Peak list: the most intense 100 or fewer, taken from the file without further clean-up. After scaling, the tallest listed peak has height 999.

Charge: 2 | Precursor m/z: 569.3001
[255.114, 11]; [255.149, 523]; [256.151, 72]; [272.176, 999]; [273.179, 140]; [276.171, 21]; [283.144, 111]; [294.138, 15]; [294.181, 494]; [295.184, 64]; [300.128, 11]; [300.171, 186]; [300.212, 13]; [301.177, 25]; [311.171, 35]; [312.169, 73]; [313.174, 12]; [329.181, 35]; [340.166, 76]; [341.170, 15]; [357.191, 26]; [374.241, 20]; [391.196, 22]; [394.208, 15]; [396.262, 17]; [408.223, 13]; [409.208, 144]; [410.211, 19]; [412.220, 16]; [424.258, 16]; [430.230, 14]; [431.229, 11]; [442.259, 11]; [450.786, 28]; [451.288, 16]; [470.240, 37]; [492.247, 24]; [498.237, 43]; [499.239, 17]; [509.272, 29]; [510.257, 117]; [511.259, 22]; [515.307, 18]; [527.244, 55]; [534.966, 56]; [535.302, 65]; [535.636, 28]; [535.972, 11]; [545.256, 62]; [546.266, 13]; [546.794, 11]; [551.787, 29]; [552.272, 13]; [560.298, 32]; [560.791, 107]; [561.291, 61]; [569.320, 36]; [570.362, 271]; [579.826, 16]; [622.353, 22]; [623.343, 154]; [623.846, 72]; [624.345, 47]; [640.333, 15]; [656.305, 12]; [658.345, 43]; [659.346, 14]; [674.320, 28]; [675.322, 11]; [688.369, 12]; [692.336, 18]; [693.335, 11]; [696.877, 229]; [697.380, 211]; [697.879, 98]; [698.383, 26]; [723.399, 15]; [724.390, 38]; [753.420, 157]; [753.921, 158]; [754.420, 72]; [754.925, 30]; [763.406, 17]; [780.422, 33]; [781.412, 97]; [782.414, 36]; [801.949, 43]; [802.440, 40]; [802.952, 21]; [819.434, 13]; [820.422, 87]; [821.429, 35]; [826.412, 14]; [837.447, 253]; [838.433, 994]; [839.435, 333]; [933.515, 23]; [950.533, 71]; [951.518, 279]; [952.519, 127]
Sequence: WLGGTLTN[+0.9840]FK - secure, 99%
Modified residues: deamidation on N8
Elemental formula: C54H80N12O15
Theoretical neutral mass: 1136.5866 Da
Error: -0.8 ppm
Bonds covered: 8 of 9
From protein: Small ribosomal subunit protein uS2 (rpsB, Q1D1H9)
Protein positions: 99-108
Neutral mass: 1136.586 Da
Residues whose order the peaks leave open: F9-K10
Ion assignments: a2 at 272.176, a2 13C at 273.179, y2-H2O at 276.171, y2 at 294.181, y2 13C at 295.184, b2 at 300.171, internal LGGT at 329.181, b3 at 357.191, y3-H2O at 391.196, y3 at 409.208, y3 13C at 410.211, y4-H2O at 492.247, y4 at 510.257, y4 13C at 511.259, parent-H2O(2+) at 560.298, parent-NH3(2+) at 560.791, parent-NH3(2+) 13C at 561.291, y5 at 623.343, y5 13C at 624.345, y6 at 724.390, y7-H2O at 763.406, y7 at 781.412, y7 13C at 782.414, y8-H2O at 820.422, y8-H2O 13C at 821.429, b8-H2O at 826.412, y8 at 838.433, y8 13C at 839.435, y9-H2O at 933.515, y9 at 951.518, y9 13C at 952.519

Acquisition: The biological source of the sample is Myxococcus xanthus DK 1622. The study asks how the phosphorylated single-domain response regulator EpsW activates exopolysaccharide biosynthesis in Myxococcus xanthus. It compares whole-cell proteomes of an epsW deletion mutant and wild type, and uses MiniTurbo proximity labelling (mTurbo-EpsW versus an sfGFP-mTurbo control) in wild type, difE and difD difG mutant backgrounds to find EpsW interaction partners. Recorded for this sample: strain: DK1622 background; material: cells. The digesting enzyme was trypsin. The instrument in this experiment was Orbitrap Exploris 480; ions were fragmented by HCD.